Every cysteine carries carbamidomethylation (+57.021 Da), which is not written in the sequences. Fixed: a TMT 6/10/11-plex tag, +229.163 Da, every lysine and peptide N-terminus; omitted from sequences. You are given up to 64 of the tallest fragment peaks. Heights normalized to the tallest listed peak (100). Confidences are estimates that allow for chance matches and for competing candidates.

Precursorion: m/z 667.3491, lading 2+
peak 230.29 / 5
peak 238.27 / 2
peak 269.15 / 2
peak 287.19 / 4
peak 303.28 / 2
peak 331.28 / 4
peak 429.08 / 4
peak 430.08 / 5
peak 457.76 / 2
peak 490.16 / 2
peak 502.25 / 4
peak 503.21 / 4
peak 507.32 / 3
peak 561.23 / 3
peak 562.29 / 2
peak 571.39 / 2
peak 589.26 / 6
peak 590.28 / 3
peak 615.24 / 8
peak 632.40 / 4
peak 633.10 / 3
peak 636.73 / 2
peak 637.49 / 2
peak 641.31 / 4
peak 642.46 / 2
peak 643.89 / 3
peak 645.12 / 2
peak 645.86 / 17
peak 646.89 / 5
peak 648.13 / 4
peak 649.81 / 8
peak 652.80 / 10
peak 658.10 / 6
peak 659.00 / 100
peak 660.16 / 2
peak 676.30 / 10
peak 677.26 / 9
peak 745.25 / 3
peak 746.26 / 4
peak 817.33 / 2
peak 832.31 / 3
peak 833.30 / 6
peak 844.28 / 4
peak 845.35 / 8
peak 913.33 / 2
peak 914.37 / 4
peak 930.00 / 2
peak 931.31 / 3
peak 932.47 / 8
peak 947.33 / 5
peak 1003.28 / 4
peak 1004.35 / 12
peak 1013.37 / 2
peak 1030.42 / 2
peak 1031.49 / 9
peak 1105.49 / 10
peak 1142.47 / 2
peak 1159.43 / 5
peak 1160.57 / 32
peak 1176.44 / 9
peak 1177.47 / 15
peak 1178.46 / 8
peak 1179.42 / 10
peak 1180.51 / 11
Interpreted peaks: 676.30 b5, 589.26 b4, 1159.43 b10, 502.25 b3, 287.19 y2-17, 331.28 b1, 1003.28 y10, 641.31 y6-17, 914.37 b8-17, 844.28 b7, 931.31 b8, 832.31 y8, 1030.42 b9, 1013.37 b9-17, 490.16 y4, 913.33 b8-18, 1142.47 b10-17
Sequence: TGNSSPASVER - 99%
Formula: C51[13C]4H93N16[15N]O21 | Theoretical neutral mass: 1332.6836 Da | Mass error: -0.0 ppm | Intensity explained: 14% | Protein: Transport and Golgi organization protein 1 homolog (Mia3, Q8BI84) | Residues: 250-260 | Precursor neutral mass: 1332.684 Da

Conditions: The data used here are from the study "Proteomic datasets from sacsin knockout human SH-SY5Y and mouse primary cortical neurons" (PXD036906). Organism: Mus musculus. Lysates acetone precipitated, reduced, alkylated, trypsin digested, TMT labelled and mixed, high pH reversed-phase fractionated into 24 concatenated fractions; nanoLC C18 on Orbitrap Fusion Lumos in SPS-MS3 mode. Peptides were produced with trypsin as the protease. These are CID spectra. Fragment masses are of low resolution, good to about 0.5 m/z.